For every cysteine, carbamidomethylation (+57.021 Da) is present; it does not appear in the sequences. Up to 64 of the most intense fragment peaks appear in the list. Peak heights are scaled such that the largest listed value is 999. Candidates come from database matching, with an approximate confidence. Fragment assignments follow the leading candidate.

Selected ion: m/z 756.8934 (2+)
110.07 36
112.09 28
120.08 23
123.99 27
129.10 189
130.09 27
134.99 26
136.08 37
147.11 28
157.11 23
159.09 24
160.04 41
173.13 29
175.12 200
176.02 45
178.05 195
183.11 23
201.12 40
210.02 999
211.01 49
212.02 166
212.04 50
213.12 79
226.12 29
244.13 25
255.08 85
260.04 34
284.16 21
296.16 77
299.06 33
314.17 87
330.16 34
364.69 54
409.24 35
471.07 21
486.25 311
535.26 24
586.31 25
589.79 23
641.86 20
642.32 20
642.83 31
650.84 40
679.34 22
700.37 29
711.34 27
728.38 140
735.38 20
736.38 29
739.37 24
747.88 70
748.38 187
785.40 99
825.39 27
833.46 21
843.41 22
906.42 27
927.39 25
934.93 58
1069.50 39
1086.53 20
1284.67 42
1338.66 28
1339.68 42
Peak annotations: 175.12: y1; 728.38: y5; 843.41: y6; 486.25: y7^2+; 1086.53: y8; 650.84: y10^2+; 700.37: y11^2+; 213.12: b2; 314.17: b3; 785.40: b7; 1338.66: b11; 157.11: y1-18; 825.39: y6-18; 1069.50: y8-17; 535.26: y8-17^2+; 642.32: y10-17^2+; 296.16: b3-18; 409.24: b4-18; 747.88: precursor-18^2+; 748.38: precursor-17^2+; 330.16: internal TLD; 112.09: imm(R-17); 136.08: imm(Y)
Ranked matches:
1. (ac)-AVTLDKDAYYRR: 0.99
Mods: acetylation on the N-terminus
Precursor mass error: -0.7 ppm
Backbone bonds with an ion: 8 of 11
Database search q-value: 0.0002

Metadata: The study covers Homo sapiens and Mus musculus. Digestion enzyme: trypsin. The mass spectrometer was Q Exactive.